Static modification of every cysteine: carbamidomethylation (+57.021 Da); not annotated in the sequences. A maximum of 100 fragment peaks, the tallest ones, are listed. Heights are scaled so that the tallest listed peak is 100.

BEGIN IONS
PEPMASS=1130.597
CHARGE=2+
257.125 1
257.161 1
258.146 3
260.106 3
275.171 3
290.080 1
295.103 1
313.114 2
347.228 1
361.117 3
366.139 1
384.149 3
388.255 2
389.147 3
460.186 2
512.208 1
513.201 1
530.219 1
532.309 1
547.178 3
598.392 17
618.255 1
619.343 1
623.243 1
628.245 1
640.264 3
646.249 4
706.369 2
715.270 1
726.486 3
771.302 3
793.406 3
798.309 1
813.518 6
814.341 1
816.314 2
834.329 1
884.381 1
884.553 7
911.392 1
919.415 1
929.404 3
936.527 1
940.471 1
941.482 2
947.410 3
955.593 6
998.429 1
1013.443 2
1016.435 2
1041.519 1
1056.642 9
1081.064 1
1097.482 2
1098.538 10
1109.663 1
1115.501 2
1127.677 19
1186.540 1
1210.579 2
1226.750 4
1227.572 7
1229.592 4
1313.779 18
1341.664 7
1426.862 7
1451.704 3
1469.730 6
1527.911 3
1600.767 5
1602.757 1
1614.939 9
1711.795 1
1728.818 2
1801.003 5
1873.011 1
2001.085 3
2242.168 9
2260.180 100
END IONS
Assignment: VCEAGESTLSVATAASKPLIQK
Est. probability: 99%
Mods: only the fixed ones
Intensity explained: 72%
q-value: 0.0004
Neutral mass: 2259.179 Da
Order taken from the database: G5-E6, P18-L19, Q21-K22
Ions assigned: {"prec": 2260.18, "y11": 1127.68, "y13": 1313.78, "y5": 598.39, "y10": 1056.64, "y16": 1614.94, "y8": 884.55, "y14": 1426.86, "y9": 955.59, "y7": 813.52, "y18": 1801.00, "y12": 1226.75, "b6": 646.25, "b2": 260.11, "y6": 726.49, "b3": 389.15, "y15": 1527.91, "y2": 275.17, "y20": 2001.09, "internal CEA": 361.12, "b9-H2O": 929.40, "y2-NH3": 258.15, "b9": 947.41, "b4": 460.19, "b10-H2O": 1016.44, "y3": 388.26, "b8-H2O": 816.31, "b11-H2O": 1115.50, "internal CE": 290.08, "y19²⁺": 936.53, "y2-H2O": 257.16, "a6": 618.26, "a9": 919.42, "b8": 834.33, "y11-H2O": 1109.66, "b12-H2O": 1186.54, "y21²⁺": 1081.06, "b6-H2O": 628.25, "b7-H2O": 715.27}

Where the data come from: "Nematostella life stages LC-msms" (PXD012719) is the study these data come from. The specimen is from Nematostella vectensis. The digesting enzyme was trypsin. Note that the instrument was Q Exactive. The software merged each recognised isotope cluster into one peak at charge 1.